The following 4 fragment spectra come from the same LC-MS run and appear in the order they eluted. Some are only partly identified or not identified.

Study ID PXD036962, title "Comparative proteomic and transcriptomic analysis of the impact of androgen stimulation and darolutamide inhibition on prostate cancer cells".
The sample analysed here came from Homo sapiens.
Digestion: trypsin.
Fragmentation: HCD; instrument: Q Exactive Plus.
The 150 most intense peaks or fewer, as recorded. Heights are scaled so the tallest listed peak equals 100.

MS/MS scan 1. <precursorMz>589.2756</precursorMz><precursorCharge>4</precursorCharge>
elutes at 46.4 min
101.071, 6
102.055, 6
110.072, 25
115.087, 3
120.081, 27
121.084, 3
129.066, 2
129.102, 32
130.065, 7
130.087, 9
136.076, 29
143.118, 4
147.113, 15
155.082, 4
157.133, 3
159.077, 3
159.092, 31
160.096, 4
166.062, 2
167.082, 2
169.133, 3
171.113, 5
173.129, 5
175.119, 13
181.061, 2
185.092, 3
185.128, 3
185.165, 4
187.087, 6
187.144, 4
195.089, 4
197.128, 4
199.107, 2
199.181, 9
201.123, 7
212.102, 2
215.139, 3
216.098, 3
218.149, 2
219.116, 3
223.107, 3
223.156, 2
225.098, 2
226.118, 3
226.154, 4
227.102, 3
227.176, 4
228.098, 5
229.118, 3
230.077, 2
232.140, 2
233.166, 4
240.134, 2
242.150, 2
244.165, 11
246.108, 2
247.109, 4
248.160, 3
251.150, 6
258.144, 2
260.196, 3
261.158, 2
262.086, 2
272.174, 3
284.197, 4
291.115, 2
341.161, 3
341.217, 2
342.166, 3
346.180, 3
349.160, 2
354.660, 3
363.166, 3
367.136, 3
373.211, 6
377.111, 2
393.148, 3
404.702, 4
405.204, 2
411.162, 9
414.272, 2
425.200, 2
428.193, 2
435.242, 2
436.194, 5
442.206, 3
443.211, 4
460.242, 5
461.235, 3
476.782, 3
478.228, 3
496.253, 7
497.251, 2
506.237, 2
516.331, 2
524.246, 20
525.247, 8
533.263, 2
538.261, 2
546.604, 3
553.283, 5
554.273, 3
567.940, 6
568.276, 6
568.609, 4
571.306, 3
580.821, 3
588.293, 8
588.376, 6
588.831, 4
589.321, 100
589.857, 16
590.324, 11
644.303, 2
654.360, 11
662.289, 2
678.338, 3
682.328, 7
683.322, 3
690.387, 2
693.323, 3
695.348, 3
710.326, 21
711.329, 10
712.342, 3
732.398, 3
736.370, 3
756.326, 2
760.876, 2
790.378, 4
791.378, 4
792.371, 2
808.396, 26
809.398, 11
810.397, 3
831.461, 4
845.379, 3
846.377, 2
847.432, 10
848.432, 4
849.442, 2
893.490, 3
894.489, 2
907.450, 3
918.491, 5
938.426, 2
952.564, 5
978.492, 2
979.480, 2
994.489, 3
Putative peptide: HGTDLWIDNM(ox)SSAVPNHSPEK selected as M+3, 98%
Molecular formula: C100H151N29O35S | Theoretical neutral mass: 2350.0648 Da | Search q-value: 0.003
Peak labels:
ion	m/z
y1+	147.113
y3+	373.211
y4+	460.242
y7+	808.396
y7++	404.702
y8+	907.450
y9+	978.492
y10++	533.263
b2+	195.089
b4+	411.162
b5+	524.246
b6+	710.326
b8+	938.426
y1-H2O+	129.102
y1-NH3+	130.087
y2-H2O+	258.144
y4-NH3+	443.211
y6-H2O+	693.323
y7-H2O+	790.378
y7-NH3+	791.378
y14-NH3++	756.326
b4-H2O+	393.148
b5-H2O+	506.237
a5+	496.253
a6+	682.328
int SSA-H2O	228.098
int SSA	246.108
int PNH	349.160
int DNM(ox)	377.111
int PNHS	436.194
int PNHSPE	662.289
Imm-E	102.055
Imm-H	110.072
Imm-W	159.092
Imm-W M+1	160.096
y7++ M+1	405.204
b5+ M+1	525.247
b6+ M+1	711.329
y7+ M+1	809.398
y7+ M+2	810.397

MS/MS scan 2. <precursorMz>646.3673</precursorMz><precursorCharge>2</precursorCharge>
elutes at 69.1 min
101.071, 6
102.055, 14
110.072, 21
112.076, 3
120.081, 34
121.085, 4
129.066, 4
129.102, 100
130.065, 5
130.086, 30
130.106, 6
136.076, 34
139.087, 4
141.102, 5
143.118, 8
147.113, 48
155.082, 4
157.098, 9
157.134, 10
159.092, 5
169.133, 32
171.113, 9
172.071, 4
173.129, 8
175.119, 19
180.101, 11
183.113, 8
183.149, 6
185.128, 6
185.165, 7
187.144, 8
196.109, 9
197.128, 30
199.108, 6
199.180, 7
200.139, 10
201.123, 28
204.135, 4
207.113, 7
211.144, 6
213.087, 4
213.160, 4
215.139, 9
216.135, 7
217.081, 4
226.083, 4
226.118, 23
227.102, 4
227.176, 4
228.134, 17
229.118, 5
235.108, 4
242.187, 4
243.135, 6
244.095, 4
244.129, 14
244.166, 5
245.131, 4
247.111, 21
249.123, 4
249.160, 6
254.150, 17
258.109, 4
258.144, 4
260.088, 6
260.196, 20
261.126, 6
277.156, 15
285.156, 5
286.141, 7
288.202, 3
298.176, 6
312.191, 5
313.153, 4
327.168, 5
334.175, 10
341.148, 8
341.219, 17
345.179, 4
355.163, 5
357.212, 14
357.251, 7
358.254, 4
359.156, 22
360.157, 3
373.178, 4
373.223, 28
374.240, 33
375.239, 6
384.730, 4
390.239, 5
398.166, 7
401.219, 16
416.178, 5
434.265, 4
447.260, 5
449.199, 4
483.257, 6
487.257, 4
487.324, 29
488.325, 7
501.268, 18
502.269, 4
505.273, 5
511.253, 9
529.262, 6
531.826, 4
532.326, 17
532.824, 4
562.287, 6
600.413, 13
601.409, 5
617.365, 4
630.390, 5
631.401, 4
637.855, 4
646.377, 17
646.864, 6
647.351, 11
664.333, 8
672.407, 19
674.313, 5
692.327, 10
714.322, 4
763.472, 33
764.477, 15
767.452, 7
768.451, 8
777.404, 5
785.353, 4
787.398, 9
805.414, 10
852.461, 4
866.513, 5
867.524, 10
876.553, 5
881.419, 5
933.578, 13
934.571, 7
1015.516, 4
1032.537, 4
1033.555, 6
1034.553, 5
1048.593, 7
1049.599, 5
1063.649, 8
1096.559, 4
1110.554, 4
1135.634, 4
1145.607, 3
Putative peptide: (fo)-KSDGIYIINLK, 90%
Molecular formula: C59H98N14O18 | Theoretical neutral mass: 1290.7184 Da | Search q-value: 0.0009
Peak labels:
ion	m/z
y1+	147.113
y2+	260.196
y3+	374.240
y4+	487.324
y5+	600.413
y6+	763.472
y7+	876.553
y8+	933.578
y10+	1135.634
b1+	157.098
b2+	244.129
b3+	359.156
b4+	416.178
b5+	529.262
b6+	692.327
b7+	805.414
b9+	1032.537
y1-NH3+	130.086
y2-H2O+	242.187
y3-NH3+	357.212
b2-H2O+	226.118
b2-NH3+	227.102
b3-H2O+	341.148
b4-H2O+	398.166
b5-H2O+	511.253
b6-H2O+	674.313
b7-H2O+	787.398
b9-NH3+	1015.516
a1+	129.102
a2+	216.135
a5+	501.268
a6+	664.333
precursor-NH3++	637.855
int GI-CO	143.118
int GI	171.113
int II-CO	199.180
int IN-CO	200.139
int II	227.176
int IN	228.134
int IY-CO	249.160
int SDG	260.088
int IY	277.156
int DGI	286.141
int GIY	334.175
int IIN	341.219
int IYI	390.239
int GIYI	447.260
Imm-Y	136.076
a1+ M+1	130.106
b2+ M+1	245.131
b3+ M+1	360.157
y4+ M+1	488.325
a5+ M+1	502.269
y6+ M+1	764.477

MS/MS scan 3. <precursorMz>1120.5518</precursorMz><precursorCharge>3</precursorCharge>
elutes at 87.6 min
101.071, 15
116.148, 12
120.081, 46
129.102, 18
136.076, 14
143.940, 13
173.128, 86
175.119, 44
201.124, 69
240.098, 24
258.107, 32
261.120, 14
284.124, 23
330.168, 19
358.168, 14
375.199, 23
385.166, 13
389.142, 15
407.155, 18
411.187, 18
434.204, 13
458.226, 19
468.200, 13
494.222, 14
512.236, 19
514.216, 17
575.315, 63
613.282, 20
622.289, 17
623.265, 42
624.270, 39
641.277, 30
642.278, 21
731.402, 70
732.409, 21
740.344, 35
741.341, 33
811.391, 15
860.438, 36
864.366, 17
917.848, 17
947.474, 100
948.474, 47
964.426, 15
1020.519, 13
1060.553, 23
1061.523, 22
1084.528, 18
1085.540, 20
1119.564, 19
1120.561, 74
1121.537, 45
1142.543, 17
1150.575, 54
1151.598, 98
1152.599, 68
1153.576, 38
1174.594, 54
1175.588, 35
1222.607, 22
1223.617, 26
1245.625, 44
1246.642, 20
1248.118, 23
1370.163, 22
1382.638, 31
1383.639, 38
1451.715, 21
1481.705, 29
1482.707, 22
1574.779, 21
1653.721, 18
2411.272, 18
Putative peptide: SLEQYDQVLDGAHGASLTDLANLSEGVSLAER selected as M+1, 70% or SLEQYDQ(deam)VLDGAHGASLTDLANLSEGVSLAER, 15%
A deamidated peptide is hard to tell from a heavier isotope of the unmodified one.
Peak labels for the first candidate:
ion	m/z
y1+	175.119
y3+	375.199
y5+	575.315
y7+	731.402
y8+	860.438
y9+	947.474
y10+	1060.553
y11+	1174.594
y12+	1245.625
y15+	1574.779
y20++	1020.519
y25++	1248.118
b2+	201.124
b3+	330.168
b4+	458.226
b7+	864.366
y3-NH3+	358.168
b16-H2O+	1653.721
b21-NH3++	1084.528
b27-H2O++	1383.639
a2+	173.128
int EQ-H2O	240.098
int EQ	258.107
int QYD	407.155
Imm-Q	101.071
Imm-Y	136.076
y7+ M+1	732.409
y9+ M+1	948.474
y11+ M+1	1175.588

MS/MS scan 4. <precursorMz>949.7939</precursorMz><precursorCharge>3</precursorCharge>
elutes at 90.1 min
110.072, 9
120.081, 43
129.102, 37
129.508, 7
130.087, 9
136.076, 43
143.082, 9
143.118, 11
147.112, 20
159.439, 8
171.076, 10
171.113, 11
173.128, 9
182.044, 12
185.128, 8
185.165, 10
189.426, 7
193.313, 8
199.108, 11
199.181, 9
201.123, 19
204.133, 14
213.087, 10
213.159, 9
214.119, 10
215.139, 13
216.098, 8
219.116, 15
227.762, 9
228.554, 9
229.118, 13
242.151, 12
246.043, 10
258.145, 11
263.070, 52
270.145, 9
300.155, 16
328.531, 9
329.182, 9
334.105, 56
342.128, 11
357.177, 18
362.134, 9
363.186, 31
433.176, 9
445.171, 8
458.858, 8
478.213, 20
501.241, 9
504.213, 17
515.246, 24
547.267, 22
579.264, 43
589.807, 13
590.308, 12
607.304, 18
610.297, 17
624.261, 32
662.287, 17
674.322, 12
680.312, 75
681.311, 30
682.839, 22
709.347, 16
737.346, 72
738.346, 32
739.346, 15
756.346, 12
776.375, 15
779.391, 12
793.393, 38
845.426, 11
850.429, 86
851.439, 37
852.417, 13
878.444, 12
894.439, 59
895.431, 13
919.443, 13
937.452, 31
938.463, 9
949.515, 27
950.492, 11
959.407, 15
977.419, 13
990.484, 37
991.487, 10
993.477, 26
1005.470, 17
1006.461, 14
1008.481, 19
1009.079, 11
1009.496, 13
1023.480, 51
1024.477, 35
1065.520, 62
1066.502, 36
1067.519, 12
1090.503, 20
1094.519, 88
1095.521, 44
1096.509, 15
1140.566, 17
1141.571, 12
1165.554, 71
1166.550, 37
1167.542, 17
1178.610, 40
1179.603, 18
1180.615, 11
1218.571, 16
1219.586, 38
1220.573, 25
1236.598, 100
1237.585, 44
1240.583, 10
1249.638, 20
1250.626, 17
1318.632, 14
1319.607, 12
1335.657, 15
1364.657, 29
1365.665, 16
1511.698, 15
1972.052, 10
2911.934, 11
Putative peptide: DLEEHIISAGLADM(ox)VAAAETITTDSEK selected as M+1, 99%
Molecular formula: C119H196N30O48S | Theoretical neutral mass: 2845.3539 Da | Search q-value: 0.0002
Peak labels:
ion	m/z
y1+	147.112
y3+	363.186
y4+	478.213
y5+	579.264
y6+	680.312
y7+	793.393
y8+	894.439
y9+	1023.480
y10+	1094.519
y11+	1165.554
y12+	1236.598
y13+	1335.657
b2+	229.118
b5+	624.261
b6+	737.346
b7+	850.429
b8+	937.452
b10+	1065.520
b11+	1178.610
b11++	589.807
b12+	1249.638
b13+	1364.657
b13++	682.839
b14+	1511.698
b14++	756.346
y1-H2O+	129.102
y1-NH3+	130.087
y2-H2O+	258.145
y7-NH3+	776.375
y9-H2O+	1005.470
y9-NH3+	1006.461
y12-H2O+	1218.571
y13-NH3+	1318.632
b8-H2O+	919.443
b9-H2O+	990.484
a2+	201.123
a6+	709.347
int AA	143.082
int GL-CO	143.118
int GL	171.113
int LA	185.128
int AAA	214.119
int TI	215.139
int SAG	216.098
int AGL	242.151
int DM(ox)	263.070
int LAD	300.155
int ISAG	329.182
int ADM(ox)	334.105
int GLAD	357.177
int ADM(ox)V	433.176
Imm-H	110.072
b11++ M+1	590.308
y6+ M+1	681.311
b6+ M+1	738.346
b6+ M+2	739.346
b7+ M+1	851.439
b8+ M+1	938.463
b9-H2O+ M+1	991.487
y9+ M+1	1024.477
y10+ M+1	1095.521
y11+ M+1	1166.550
b11+ M+1	1179.603
b11+ M+2	1180.615
b13+ M+1	1365.665